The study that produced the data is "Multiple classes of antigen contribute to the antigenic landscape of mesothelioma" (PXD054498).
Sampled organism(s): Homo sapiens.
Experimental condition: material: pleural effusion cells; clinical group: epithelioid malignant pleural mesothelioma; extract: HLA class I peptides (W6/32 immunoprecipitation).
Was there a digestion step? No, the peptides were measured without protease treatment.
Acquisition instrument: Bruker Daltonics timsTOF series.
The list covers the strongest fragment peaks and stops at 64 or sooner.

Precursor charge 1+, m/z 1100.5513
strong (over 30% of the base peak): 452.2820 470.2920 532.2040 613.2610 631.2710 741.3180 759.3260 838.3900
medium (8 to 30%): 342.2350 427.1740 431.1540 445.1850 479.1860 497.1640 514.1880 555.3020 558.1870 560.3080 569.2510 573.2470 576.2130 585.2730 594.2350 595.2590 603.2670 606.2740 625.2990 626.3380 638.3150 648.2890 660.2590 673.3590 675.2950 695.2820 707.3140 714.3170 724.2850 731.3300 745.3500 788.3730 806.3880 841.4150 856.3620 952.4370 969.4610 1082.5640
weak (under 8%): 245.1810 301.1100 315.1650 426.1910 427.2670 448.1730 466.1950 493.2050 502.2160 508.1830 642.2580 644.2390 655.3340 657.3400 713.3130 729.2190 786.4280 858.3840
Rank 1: WEDTVQPLL (high)
PTMs: none; Formula: C51H77N11O16; Explained intensity: 55%; Bond coverage: 6 of 8; Source protein: Condensin-2 complex subunit H2 (NCAPH2, Q6IBW4); Residues: 498-506; Order not fixed by the main ion series: W1-D3
Identified fragments: 245.18 = y2; 342.24 = y3; 470.29 = y4; 431.15 = b3; 532.20 = b4; 631.27 = b5; 759.33 = b6; 856.36 = b7; 969.46 = b8; 452.28 = y4-H2O; 514.19 = b4-H2O; 613.26 = b5-H2O; 741.32 = b6-H2O; 838.39 = b7-H2O; 952.44 = b8-NH3; 603.27 = a5; 731.33 = a6; 1082.56 = prec-H2O; 445.19 = int. EDTV